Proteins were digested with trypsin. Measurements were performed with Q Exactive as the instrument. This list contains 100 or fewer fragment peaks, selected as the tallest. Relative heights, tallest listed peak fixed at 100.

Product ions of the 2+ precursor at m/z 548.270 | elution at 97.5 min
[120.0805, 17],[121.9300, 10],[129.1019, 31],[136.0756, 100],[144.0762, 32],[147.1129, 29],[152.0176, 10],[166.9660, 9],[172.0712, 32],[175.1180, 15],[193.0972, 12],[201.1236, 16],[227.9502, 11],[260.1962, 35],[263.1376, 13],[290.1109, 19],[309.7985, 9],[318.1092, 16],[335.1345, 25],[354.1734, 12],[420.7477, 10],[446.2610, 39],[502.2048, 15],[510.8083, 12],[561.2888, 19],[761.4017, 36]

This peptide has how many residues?
Length: 10 residues.

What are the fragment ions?
147.1129 (y1 +K) | 260.1962 (y2 +L) | 446.2610 (y4 +GE) | 561.2888 (y5 +D) | 761.4017 (y7 +SL) | 172.0712 (b2 +NG) | 335.1345 (b3 +Y) | 129.1019 (y1-18) | 318.1092 (b3-17) | 144.0762 (a2) | 201.1236 (internal-SL) | 136.0756 (Imm-Y)

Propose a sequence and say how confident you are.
{"NGYSLDGELK": 0.99}

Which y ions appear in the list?
y1, y2, y4, y5 and y7.

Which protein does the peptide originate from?
Dipeptidyl-peptidase 5 (AFUA_2G09030, P0C959, Aspergillus fumigatus), residues 201 to 210.

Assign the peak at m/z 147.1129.
m/z 147.1129 is assigned as y1, that is, the last residue (K), charge 1+.